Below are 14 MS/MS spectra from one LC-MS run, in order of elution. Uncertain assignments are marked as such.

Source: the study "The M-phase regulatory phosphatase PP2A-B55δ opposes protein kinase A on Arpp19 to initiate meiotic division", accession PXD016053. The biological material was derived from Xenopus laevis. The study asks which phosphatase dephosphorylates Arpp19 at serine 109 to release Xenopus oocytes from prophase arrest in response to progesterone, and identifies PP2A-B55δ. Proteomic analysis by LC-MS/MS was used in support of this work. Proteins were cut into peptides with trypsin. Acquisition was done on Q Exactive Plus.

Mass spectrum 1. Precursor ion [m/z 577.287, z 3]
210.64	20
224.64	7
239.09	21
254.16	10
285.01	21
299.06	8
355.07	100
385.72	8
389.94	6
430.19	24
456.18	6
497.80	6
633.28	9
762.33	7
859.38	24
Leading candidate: PRPPPPQTPEGGDGEAK
Certainty: 90%
Elemental formula: C74H116N22O26
Calculated mass: 1728.8431 Da
Order taken from the database: P1-R2, P5-Q7, G11-K17
Peaks accounted for:
mz,ion
224.64,b4 2+
254.16,b2
385.72,b7 2+
430.19,y9 2+
633.28,y7
762.33,y8
859.38,y9

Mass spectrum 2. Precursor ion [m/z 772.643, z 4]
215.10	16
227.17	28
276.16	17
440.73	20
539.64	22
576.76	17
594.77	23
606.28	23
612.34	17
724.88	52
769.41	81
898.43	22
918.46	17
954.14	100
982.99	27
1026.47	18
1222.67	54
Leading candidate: IIPPKEESTQEN(deam)ASNPEPVKEPPVAEEK
Certainty: 35%
Runners-up: IIPPKEESTQENASN(deam)PEPVKEPPVAEEK (confidence 35%); IIPPKEESTQENASNPEPVKEPPVAEEK at M+1 (confidence 15%)
Either deamidation, or the instrument picked a heavier isotope.
Protein match: Hypoxia up-regulated protein 1 (hyou1.L, A0A1L8FLI2)
Peaks accounted for for the first candidate:
mz,ion
227.17,b2
276.16,y2
440.73,y8-H2O 2+
724.88,y13 2+
769.41,y7
918.46,y17 2+
982.99,y18 2+
1222.67,y11

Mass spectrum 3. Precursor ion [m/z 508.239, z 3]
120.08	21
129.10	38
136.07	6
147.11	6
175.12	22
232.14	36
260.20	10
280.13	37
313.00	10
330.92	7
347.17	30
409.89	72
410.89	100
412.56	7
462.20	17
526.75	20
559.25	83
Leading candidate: VKEFCENLPDDGR at M+1
Certainty: 90%
Elemental formula: C64H100N18O23S
Calculated mass: 1520.6929 Da
Order taken from the database: V1-L8
Peaks accounted for:
mz,ion
120.08,imm(F)
175.12,y1
232.14,y2
280.13,y5 2+
347.17,y3
462.20,y4
559.25,y5

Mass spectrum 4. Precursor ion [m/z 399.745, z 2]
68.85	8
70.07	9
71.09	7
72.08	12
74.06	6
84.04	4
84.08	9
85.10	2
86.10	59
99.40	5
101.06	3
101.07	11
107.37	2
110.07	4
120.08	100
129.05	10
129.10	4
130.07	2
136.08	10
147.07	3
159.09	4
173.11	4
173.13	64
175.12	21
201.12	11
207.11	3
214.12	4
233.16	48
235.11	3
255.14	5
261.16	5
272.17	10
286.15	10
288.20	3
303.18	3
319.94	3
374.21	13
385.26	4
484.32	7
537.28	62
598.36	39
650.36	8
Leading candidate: TVNVIPR
Certainty: 98%
Elemental formula: C35H63N11O10
Calculated mass: 797.4759 Da
Specificity: one end was not made by the enzyme
Order taken from the database: T1-V2
Peaks accounted for:
mz,ion
70.07,imm(P)
72.08,imm(V)
74.06,a1
86.10,imm(L/I)
173.13,a2
175.12,y1
201.12,b2
214.12,internal VN
255.14,y2-NH3
272.17,y2
385.26,y3
484.32,y4
598.36,y5

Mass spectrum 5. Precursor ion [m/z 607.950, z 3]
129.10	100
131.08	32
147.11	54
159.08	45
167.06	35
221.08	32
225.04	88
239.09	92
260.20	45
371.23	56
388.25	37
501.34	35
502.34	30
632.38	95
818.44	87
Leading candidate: GTSGHM(ox)AEGGTGEMIQLK at M+2
Certainty: 90%
Elemental formula: C73H122N22O28S2
Calculated mass: 1818.8240 Da
Order taken from the database: G1-T2, S3-T11, G12-E13
Peaks accounted for:
mz,ion
129.10,y1-H2O
131.08,a2
147.11,y1
159.08,b2
260.20,y2
371.23,y3-NH3
388.25,y3
501.34,y4
632.38,y5
818.44,y7

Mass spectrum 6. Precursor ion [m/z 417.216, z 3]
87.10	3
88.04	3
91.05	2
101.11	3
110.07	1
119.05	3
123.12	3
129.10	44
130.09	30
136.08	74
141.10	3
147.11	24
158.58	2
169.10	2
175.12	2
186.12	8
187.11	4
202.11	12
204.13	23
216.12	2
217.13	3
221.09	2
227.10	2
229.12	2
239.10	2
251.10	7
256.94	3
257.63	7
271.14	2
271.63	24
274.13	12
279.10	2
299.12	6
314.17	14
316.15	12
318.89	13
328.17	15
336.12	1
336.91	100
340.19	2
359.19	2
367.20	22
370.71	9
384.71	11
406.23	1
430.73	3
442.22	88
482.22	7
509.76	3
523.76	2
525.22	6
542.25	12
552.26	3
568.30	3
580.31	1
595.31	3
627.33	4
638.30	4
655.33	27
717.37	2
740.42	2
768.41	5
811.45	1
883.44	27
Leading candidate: not identified

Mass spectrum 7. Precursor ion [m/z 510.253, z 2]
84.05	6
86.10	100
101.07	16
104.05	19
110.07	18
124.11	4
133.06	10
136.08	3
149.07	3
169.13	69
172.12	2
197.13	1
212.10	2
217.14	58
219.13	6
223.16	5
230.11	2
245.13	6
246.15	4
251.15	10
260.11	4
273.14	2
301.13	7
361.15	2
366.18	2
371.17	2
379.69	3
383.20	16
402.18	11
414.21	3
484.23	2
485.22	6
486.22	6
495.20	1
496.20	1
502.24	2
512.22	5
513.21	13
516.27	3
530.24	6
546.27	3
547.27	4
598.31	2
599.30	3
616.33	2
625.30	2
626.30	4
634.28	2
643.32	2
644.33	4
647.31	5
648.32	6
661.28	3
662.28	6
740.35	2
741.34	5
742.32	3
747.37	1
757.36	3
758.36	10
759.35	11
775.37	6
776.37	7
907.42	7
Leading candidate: IMQTYHIN
Certainty: 90%
Elemental formula: C45H70N12O13S
Calculated mass: 1018.4906 Da
Specificity: one end was not made by the enzyme
Order taken from the database: I1-M2
Peaks accounted for:
mz,ion
84.05,imm(Q-NH3)
86.10,imm(L/I)
101.07,imm(Q)
104.05,imm(M)
110.07,imm(H)
133.06,y1
136.08,imm(Y)
212.10,internal QT-H2O
217.14,a2
223.16,internal HI-CO
230.11,internal QT
245.13,b2
246.15,y2
251.15,internal HI
260.11,internal MQ
273.14,internal YH-CO
301.13,internal YH
361.15,internal MQT
366.18,y3-NH3
383.20,y3
402.18,internal TYH
414.21,internal YHI
530.24,internal QTYH
546.27,y4
647.31,y5
757.36,y6-H2O
775.37,y6

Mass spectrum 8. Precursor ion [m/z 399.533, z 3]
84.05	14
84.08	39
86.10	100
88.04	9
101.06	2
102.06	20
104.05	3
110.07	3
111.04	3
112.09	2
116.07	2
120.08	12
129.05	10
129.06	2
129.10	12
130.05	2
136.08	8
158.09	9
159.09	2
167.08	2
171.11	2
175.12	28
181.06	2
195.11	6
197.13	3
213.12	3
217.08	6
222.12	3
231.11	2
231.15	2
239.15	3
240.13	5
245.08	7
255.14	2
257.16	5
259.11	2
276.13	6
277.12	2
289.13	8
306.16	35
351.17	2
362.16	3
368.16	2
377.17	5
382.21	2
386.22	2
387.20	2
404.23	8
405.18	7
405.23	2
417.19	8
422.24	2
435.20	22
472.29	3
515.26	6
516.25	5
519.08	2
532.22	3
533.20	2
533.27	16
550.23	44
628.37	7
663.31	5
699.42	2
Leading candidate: KQFEIDEMR at M+1
Certainty: 99%
Elemental formula: C51H82N14O17S
Calculated mass: 1194.5703 Da
Order taken from the database: K1-Q2
Peaks accounted for:
mz,ion
84.05,imm(E-H2O)
84.08,imm(K-NH3)
86.10,imm(L/I)
88.04,imm(D)
102.06,imm(E)
104.05,imm(M)
112.09,imm(R-NH3)
120.08,b2-H2O 2+
158.09,y1-NH3
175.12,y1
217.08,internal DE-CO
239.15,b2-H2O
240.13,b2-NH3
245.08,internal DE
257.16,b2
259.11,internal FE-H2O
276.13,internal QF
277.12,internal FE
289.13,y2-NH3
306.16,y2
386.22,b3-H2O
387.20,b3-NH3
404.23,b3
405.18,internal QFE
417.19,y3-H2O
435.20,y3
515.26,b4-H2O
516.25,b4-NH3
532.22,y4-H2O
533.20,y4-NH3
533.27,b4
550.23,y4
663.31,y5

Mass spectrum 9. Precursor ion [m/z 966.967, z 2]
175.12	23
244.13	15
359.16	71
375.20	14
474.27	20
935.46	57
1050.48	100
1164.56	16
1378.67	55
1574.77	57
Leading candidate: KDDPVTNLN(deam)NAFEVAER
Certainty: 95%
Elemental formula: C82H129N23O31
Calculated mass: 1931.9225 Da
Order taken from the database: K1-D2, P4-V5, T6-L8, N10-E13, A15-E16
Peaks accounted for:
mz,ion
175.12,y1
244.13,b2
359.16,b3
375.20,y3
474.27,y4
935.46,y8
1050.48,y9
1378.67,y12
1574.77,y14

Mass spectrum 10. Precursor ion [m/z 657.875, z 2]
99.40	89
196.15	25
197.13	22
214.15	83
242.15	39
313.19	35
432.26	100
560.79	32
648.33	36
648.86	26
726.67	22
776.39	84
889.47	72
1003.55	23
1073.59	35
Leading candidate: QLALLQTN(deam)SAVR
Certainty: 98%
Elemental formula: C56H99N17O19
Calculated mass: 1313.7303 Da
Protein match: Eukaryotic translation initiation factor 3 subunit I (eif3i, Q66J51)
Order taken from the database: Q1-L2, T7-N8, S9-R12
Peaks accounted for:
mz,ion
214.15,a2
242.15,b2
313.19,b3
432.26,y4
648.33,y6
648.86,p-H2O 2+
776.39,y7
889.47,y8
1073.59,y10

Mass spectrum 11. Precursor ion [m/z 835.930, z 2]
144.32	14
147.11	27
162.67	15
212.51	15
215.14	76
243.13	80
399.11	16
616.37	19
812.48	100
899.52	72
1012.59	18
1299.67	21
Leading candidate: LEEN(deam)GDLSPVLQEVK
Certainty: 90%
Elemental formula: C72H119N17O28
Calculated mass: 1669.8410 Da
Order taken from the database: L1-E2, N4-D6, P9-V10, L11-V14
Peaks accounted for:
mz,ion
147.11,y1
215.14,a2
243.13,b2
616.37,y5
812.48,y7
899.52,y8
1012.59,y9
1299.67,y12

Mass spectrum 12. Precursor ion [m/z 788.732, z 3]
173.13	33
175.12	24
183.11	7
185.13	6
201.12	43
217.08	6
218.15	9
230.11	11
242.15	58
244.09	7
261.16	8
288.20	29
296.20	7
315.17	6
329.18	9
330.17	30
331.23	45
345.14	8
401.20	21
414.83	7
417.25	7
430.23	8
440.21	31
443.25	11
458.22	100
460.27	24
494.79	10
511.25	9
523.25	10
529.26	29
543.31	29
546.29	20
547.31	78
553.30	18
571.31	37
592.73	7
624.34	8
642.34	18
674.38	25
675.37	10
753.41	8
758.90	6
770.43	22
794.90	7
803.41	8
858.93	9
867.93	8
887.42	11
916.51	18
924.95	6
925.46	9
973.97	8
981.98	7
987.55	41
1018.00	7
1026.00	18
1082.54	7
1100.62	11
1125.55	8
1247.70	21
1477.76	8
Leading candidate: ISLSNNEQDDFIAELKEEIR at M+1
Certainty: 99%
Elemental formula: C101H163N27O38
Calculated mass: 2362.1652 Da
Protein match: Kinesin-like protein KIF15-A (kif15-a, Q91785)
Order taken from the database: L3-S4, E14-L15
Peaks accounted for:
mz,ion
173.13,a2
175.12,y1
183.11,b2-H2O
201.12,b2
288.20,y2
296.20,b3-H2O
315.17,internal LSN
329.18,y5-NH3 2+
417.25,y3
529.26,y4-NH3
546.29,y4
674.38,y5
770.43,y6-NH3
794.90,y13-NH3 2+
803.41,y13 2+
858.93,y14-H2O 2+
867.93,y14 2+
916.51,y7
924.95,y15 2+
973.97,b17 2+
981.98,y16 2+
987.55,y8
1100.62,y9
1125.55,y19 2+
1247.70,y10
1477.76,y12

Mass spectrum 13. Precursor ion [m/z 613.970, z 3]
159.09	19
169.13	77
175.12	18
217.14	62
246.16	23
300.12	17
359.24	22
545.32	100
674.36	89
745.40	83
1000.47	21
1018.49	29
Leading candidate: IMTSELFDGTAEWIAR
Certainty: 90%
Elemental formula: C82H126N20O26S
Calculated mass: 1838.8873 Da
Specificity: one end was not made by the enzyme
Order taken from the database: I1-F7, D8-T10
Peaks accounted for:
mz,ion
159.09,imm(W)
175.12,y1
217.14,a2
246.16,y2
359.24,y3
545.32,y4
674.36,y5
745.40,y6
1000.47,y9-H2O
1018.49,y9

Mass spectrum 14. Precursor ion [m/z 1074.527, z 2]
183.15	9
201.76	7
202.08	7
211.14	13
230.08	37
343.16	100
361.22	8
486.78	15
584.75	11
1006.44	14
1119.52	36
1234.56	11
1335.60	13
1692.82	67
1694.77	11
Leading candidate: NDLIPLFTN(deam)LASDEQDSVR
Certainty: 90%
Elemental formula: C92H146N24O35
Calculated mass: 2147.0382 Da
Order taken from the database: N1-D2, P5-F7, A11-D16, S17-R19
Peaks accounted for:
mz,ion
183.15,internal IP-CO
202.08,a2
211.14,internal IP
230.08,b2
343.16,b3
361.22,y3
1006.44,y9
1119.52,y10
1234.56,y11
1335.60,y12
1692.82,y15